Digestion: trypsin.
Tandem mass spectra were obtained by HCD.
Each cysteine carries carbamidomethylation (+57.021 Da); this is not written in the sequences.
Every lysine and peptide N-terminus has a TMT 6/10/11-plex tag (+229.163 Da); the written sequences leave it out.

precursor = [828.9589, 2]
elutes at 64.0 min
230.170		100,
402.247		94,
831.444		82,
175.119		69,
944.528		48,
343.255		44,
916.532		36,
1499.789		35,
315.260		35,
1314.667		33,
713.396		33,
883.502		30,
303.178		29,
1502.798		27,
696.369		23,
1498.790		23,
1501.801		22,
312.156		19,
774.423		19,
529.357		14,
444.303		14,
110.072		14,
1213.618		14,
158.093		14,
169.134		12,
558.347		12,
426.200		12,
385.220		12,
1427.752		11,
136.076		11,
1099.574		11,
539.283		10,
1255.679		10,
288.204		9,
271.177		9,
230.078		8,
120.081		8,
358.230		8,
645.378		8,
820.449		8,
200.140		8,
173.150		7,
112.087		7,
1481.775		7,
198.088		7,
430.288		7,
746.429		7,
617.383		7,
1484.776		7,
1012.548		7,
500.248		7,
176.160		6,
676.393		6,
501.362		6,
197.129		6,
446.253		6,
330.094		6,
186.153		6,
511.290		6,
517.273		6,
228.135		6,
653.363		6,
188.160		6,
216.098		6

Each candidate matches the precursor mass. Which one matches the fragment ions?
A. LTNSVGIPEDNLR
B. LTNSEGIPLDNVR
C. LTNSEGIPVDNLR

C, peptide LTNSEGIPVDNLR. b and y ion matches: 13 for A, 14 for B and 18 for C.

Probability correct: 99%
Marked peaks: 230.170 intact tag, 402.247 y3+, 831.444 b6+, 175.119 y1+, 944.528 b7+, 343.255 b1+, 916.532 a7+, 315.260 a1+, 1314.667 y12+, 713.396 y6+, 883.502 y8+, 696.369 y6-NH3+, 312.156 int. PVD, 774.423 b5+, 444.303 b2+, 1213.618 y11+, 158.093 y1-NH3+, 169.134 int. PV-CO, 558.347 b3+, 426.200 int. PVDN, 385.220 y3-NH3+, 1099.574 y10+, 539.283 int. PVDNL, 1255.679 b10+, 288.204 y2+, 271.177 y2-NH3+, 230.078 int. DN, 645.378 b4+, 820.449 precursor-NH3++, 200.140 int. NL-CO, 112.087 R-NH3 immonium, 198.088 int. TN-H2O, 746.429 a5+, 617.383 a4+, 1012.548 y9+, 500.248 y4-NH3+, 197.129 int. PV, 517.273 y4+, 228.135 int. NL, 216.098 int. TN